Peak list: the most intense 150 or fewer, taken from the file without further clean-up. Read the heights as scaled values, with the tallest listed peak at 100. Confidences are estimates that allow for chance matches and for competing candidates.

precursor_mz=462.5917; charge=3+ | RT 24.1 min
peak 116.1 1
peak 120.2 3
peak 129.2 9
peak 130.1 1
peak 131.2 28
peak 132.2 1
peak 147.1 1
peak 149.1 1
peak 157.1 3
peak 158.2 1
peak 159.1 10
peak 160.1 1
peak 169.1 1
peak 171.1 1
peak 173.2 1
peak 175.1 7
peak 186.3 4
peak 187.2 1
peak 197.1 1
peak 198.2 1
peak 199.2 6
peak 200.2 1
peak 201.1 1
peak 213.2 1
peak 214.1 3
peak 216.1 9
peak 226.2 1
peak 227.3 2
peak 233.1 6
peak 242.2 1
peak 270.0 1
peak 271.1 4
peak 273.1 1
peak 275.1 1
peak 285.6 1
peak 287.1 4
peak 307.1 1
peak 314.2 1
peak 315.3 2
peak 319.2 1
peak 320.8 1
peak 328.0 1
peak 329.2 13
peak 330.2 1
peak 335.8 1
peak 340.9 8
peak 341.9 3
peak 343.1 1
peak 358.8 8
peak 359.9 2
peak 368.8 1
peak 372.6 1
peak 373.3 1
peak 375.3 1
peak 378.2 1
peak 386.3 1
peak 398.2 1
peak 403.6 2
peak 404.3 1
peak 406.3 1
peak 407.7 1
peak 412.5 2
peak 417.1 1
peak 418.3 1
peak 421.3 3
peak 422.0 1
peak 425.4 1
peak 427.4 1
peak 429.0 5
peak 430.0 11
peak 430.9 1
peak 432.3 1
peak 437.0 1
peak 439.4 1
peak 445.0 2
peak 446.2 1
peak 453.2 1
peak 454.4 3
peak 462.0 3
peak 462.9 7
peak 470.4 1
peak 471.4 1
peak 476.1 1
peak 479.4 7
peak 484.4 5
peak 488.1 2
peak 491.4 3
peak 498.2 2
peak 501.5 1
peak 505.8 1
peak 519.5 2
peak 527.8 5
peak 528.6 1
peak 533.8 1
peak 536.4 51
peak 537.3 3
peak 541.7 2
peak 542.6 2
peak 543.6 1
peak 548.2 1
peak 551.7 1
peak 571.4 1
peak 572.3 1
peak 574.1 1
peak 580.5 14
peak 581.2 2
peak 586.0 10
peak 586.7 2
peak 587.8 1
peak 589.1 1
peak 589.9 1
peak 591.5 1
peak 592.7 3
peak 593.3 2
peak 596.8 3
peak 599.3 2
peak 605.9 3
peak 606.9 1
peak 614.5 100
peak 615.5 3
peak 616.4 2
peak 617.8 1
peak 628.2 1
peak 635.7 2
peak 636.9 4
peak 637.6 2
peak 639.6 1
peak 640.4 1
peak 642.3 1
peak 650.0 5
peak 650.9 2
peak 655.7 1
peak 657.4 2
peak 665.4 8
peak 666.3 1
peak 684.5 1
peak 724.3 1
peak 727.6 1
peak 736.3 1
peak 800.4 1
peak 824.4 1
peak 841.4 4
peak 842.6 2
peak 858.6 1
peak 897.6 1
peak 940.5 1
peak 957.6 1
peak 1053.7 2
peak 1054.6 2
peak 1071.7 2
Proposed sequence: SAGVNVNQTALRR (0.99)
Mods: none | Chemical formula: C56H100N22O19 | Monoisotopic mass: 1384.7535 Da | Mass error: -0.2 ppm | Explained intensity: 46% | Bond coverage: 7 of 12 | Observed mass: 1384.753 Da
Assignments: {"131.2": "a2", "159.1": "b2", "175.1": "y1", "216.1": "b3", "430.0": "y7^2", "479.4": "y8^2", "536.4": "y9^2", "586.0": "y10^2", "614.5": "y11^2", "650.0": "y12^2"}

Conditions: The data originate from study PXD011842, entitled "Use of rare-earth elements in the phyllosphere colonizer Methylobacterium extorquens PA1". Sample source (organism): Methylorubrum extorquens PA1. Experimental condition: strain: PA1; material: bacterial cells; setting: in planta (Arabidopsis thaliana phyllosphere). Digestion enzyme: trypsin. Acquisition: HCD on Orbitrap Fusion. Fragment m/z values are accurate only to about 0.5.